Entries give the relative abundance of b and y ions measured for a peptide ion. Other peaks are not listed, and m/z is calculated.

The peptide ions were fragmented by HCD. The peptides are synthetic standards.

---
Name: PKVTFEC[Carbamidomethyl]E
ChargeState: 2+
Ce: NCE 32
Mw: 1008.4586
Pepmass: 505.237
mz: [148.060,226.155,308.091,325.223,351.695,426.271,573.340,702.382,862.413,912.413]
I: [100,35,89,23,7,15,15,31,33,9]
annotation: ["y1","b2","y2","b3","b6(2+)","b4","b5","b6","b7","y7"]

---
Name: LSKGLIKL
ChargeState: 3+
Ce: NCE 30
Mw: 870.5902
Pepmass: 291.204
mz: [132.102,260.197,272.197,336.244,373.281,379.760,386.240,486.365,499.324,543.386]
I: [27,100,3,7,22,9,22,3,14,42]
annotation: ["y1","y2","y5(2+)","y6(2+)","y3","y7(2+)","b4","y4","b5","y5"]

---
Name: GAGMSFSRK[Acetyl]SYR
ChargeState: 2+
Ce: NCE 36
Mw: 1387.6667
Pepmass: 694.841
mz: [129.066,175.119,186.087,317.128,338.182,419.730,425.214,493.264,595.320,630.811,794.361,1051.499,1214.562]
I: [32,100,87,6,20,9,22,8,38,9,16,19,24]
annotation: ["b2","y1","b3","b4","y2","y6(2+)","y3","y7(2+)","y4","y10(2+)","b8","b10","b11"]

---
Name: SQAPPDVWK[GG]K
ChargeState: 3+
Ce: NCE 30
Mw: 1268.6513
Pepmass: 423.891
mz: [147.113,216.098,287.135,288.169,337.703,384.188,389.251,443.743,481.241,492.269,575.330,596.267,674.398,695.336,789.425,886.478,983.531]
I: [9,93,31,4,3,15,49,31,2,100,68,9,20,8,16,69,3]
annotation: ["y1","b2","b3","y3(2+)","y4(2+)","b4","y2","y6(2+)","b5","y7(2+)","y3","b6","y4","b7","y5","y6","y7"]

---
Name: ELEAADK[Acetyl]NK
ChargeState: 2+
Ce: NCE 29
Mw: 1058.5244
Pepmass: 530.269
mz: [147.113,243.134,261.156,309.166,344.685,372.177,400.195,409.206,431.261,465.748,546.288,617.325,688.362,799.383,817.405,913.426,930.489]
I: [20,30,17,6,5,10,7,1,22,2,54,80,100,19,71,1,2]
annotation: ["y1","b2","y2","y5(2+)","y6(2+)","b3","b7(2+)","y7(2+)","y3","y8(2+)","y4","y5","y6","b7","y7","b8","y8"]

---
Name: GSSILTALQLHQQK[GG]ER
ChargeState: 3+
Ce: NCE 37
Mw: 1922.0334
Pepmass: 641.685
mz: [145.061,175.119,345.177,470.241,546.299,647.355,674.358,682.873,733.397,789.939,802.417,846.481,939.476,1052.560,1180.618,1293.702,1364.739]
I: [7,36,8,25,12,29,27,14,43,23,53,7,100,54,31,9,7]
annotation: ["b2","y1","b4","y6(2+)","y3","y9(2+)","y4","y10(2+)","y11(2+)","y12(2+)","y5","y13(2+)","y6","y7","y8","y9","y10"]

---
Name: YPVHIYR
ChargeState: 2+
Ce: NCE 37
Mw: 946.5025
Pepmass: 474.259
mz: [175.119,261.123,294.666,338.182,344.200,392.727,451.266,497.251,588.325,610.335,687.394,784.446]
I: [26,15,85,24,11,17,50,2,100,2,52,31]
annotation: ["y1","b2","y4(2+)","y2","y5(2+)","y6(2+)","y3","b4","y4","b5","y5","y6"]

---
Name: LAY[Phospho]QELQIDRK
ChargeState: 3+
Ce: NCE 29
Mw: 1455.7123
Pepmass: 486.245
mz: [147.113,152.111,185.128,266.166,303.214,330.195,386.737,418.241,428.158,451.259,515.288,531.325,556.217,636.803,659.383,672.321,685.259,772.468,798.343,901.510,926.402,1029.569]
I: [6,7,13,7,30,7,9,36,15,2,7,82,31,59,87,100,89,17,13,14,6,4]
annotation: ["y1","y2(2+)","b2","y4(2+)","y2","y5(2+)","y6(2+)","y3","b3","y7(2+)","y8(2+)","y4","b4","y9(2+)","y5","y10(2+)","b5","y6","b6","y7","b7","y8"]

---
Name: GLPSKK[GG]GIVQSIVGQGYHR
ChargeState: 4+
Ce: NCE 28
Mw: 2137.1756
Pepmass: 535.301
mz: [171.113,175.119,242.150,266.635,312.178,359.175,363.219,408.709,465.251,475.241,508.767,532.263,572.797,595.336,622.331,624.346,655.362,656.697,660.321,717.343,725.430,816.411,828.452,929.495,1016.527,1144.586]
I: [15,5,2,2,4,7,5,7,2,3,10,18,8,2,6,5,2,100,6,34,5,22,2,3,5,2]
annotation: ["b2","y1","b5(2+)","y4(2+)","y2","y6(2+)","b6(2+)","y7(2+)","y8(2+)","y3","y9(2+)","y4","y10(2+)","y15(3+)","y11(2+)","y16(3+)","b18(3+)","y17(3+)","y5","y6","b6","y7","y14(2+)","y8","y9","y10"]

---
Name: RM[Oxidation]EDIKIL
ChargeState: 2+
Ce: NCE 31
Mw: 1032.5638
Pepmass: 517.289
mz: [132.102,245.186,274.610,373.281,395.200,433.186,451.742,486.365,548.213,661.297,789.392,902.476]
I: [4,27,2,5,5,2,50,4,69,100,60,2]
annotation: ["y1","y2","b4(2+)","y3","b6(2+)","b3","b7(2+)","y4","b4","b5","b6","b7"]